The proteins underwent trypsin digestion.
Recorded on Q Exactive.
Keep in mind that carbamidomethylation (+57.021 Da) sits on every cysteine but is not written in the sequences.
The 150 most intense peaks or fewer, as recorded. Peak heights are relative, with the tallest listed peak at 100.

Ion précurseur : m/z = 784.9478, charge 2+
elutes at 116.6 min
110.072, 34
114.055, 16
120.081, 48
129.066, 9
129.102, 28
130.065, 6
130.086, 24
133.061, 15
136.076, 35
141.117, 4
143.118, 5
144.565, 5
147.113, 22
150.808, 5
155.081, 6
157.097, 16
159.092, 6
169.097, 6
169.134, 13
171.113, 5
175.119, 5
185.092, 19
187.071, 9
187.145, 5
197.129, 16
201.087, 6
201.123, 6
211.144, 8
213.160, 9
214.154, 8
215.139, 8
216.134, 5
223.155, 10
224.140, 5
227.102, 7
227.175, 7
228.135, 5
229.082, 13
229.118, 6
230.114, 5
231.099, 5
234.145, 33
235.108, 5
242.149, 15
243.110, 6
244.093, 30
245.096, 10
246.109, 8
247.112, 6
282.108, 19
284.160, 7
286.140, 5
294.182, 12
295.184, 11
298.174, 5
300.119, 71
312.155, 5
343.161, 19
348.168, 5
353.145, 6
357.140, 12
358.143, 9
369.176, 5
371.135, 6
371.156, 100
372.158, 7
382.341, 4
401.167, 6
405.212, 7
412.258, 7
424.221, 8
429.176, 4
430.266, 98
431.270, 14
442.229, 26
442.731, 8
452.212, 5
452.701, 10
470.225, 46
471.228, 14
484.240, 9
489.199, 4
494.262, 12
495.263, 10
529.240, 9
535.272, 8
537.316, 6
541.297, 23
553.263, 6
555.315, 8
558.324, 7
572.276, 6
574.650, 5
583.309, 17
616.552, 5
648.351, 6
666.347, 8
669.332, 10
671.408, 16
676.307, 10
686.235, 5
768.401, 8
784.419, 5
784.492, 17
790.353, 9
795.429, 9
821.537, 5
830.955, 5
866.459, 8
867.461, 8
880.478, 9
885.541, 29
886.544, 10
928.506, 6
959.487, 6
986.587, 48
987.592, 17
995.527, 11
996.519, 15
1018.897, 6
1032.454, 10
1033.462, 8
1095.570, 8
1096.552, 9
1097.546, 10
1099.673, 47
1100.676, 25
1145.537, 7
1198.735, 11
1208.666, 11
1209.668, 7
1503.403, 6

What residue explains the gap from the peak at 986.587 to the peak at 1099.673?
The gap is 113.086, which matches leucine or isoleucine (L/I), residue mass 113.084.

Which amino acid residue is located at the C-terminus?
K, that is, lysine.

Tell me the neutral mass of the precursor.
1567.881 Da, i.e. (m/z − 1.00728) × 2.

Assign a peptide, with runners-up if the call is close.
1. PSDAVLTTLLQPVSK [secure]

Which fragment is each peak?
y1-H2O at 129.102 | y1-NH3 at 130.086 | int. AV-CO at 143.118 | y1 at 147.113 | a2 at 157.097 | int. PV-CO at 169.134 | int. AV at 171.113 | b2 at 185.092 | int. DA at 187.071 | int. LT-CO at 187.145 | int. PV at 197.129 | int. VL at 213.160 | int. LQ-CO at 214.154 | int. LT at 215.139 | y2-H2O at 216.134 | int. LL at 227.175 | y2 at 234.145 | int. LQ at 242.149 | b3-H2O at 282.108 | int. PVS at 284.160 | int. DAV at 286.140 | b3 at 300.119 | a4 at 343.161 | b4-H2O at 353.145 | b4 at 371.156 | b4 iso1 at 372.158 | y4-H2O at 412.258 | y4 at 430.266 | y4 iso1 at 431.270 | a5 at 442.229 | b5-H2O at 452.212 | b5 at 470.225 | b5 iso1 at 471.228 | y5-NH3 at 541.297 | a6 at 555.315 | y5 at 558.324 | b6 at 583.309 | b7-H2O at 666.347 | y6 at 671.408 | b9-H2O at 880.478 | y8 at 885.541 | y8 iso1 at 886.544 | y9 at 986.587 | y9 iso1 at 987.592 | y10 at 1099.673 | y10 iso1 at 1100.676 | y11 at 1198.735

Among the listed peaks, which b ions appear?
b2, b3, b4, b5 and b6.